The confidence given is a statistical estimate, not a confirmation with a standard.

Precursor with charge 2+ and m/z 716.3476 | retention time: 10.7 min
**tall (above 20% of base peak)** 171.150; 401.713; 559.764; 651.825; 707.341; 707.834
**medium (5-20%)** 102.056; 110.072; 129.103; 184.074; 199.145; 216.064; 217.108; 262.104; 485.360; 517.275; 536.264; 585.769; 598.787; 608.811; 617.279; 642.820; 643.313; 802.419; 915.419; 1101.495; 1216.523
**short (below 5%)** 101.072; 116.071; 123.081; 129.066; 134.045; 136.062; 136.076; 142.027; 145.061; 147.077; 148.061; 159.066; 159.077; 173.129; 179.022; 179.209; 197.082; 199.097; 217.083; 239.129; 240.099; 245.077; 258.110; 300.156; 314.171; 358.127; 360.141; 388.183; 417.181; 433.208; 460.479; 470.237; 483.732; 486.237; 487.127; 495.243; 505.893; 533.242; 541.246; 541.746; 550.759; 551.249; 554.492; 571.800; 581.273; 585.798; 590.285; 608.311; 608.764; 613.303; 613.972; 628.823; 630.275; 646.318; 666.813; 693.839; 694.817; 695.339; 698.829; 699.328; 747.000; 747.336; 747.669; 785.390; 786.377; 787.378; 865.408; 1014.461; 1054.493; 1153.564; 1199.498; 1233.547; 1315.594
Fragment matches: imm E 102.056 | y1+ 148.061 | a2+ 171.150 | b2+ 199.145 | y2-NH3+ 245.077 | y2+ 262.104 | b3+ 314.171 | y6++ 401.713 | y4+ 517.275 | b9++ 536.264 | y9-H2O++ 550.759 | y9-NH3++ 551.249 | y9++ 559.764 | b10++ 585.798 | y10-NH3++ 608.764 | y10++ 617.279 | b6+ 630.275 | b11++ 642.820 | y5+ 646.318 | y11++ 666.813 | precursor-H2O++ 707.341 | precursor-NH3++ 707.834 | y6-NH3+ 785.390 | b7+ 786.377 | y6+ 802.419 | b8+ 915.419 | y8-NH3+ 1014.461 | b9-NH3+ 1054.493 | y9-NH3+ 1101.495 | b10-NH3+ 1153.564 | y10-NH3+ 1216.523 | y10+ 1233.547 | y11-NH3+ 1315.594
Match: VVDSNDRERVNE
Match probability: 0.99
Formula: C56H94N20O24 | Mass error: +4.0 ppm | Backbone bonds with an ion: 9 of 11 | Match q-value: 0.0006 | Residues the ladder does not order: S4-D6

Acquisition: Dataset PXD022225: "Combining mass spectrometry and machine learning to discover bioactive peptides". Sample: Mus musculus. Recorded for this sample: material: brain; strain: C57BL/KS; genotype: Lepr db/+; health: lean control; time: age 15 weeks. No protease was added before measurement. Tandem mass spectra were obtained by HCD.